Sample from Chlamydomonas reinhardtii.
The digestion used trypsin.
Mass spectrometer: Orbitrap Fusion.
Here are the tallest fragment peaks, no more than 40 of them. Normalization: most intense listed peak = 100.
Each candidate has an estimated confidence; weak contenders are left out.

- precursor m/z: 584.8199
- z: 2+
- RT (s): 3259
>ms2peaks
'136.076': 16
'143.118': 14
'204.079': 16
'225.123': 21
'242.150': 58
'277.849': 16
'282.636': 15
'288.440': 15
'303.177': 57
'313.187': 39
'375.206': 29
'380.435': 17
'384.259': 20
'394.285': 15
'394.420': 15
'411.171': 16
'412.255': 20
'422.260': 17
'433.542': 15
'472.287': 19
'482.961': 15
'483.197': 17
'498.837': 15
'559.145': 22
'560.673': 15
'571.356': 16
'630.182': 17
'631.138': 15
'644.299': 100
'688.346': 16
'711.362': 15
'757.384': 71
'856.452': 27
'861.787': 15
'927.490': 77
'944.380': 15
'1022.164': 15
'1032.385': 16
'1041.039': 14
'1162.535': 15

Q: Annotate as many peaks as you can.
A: 225.123 is b2-NH3 | 242.150 is b2 | 303.177 is y2 | 313.187 is b3 | 384.259 is a4 | 412.255 is b4 | 644.299 is y5 | 757.384 is y6 | 856.452 is y7 | 927.490 is y8

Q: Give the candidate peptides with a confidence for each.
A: LQAVLPEDQR
Estimated confidence: 99%

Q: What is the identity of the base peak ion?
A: That's y5 at m/z 644.299, in other words the last 5 residues (PEDQR), charge 1+.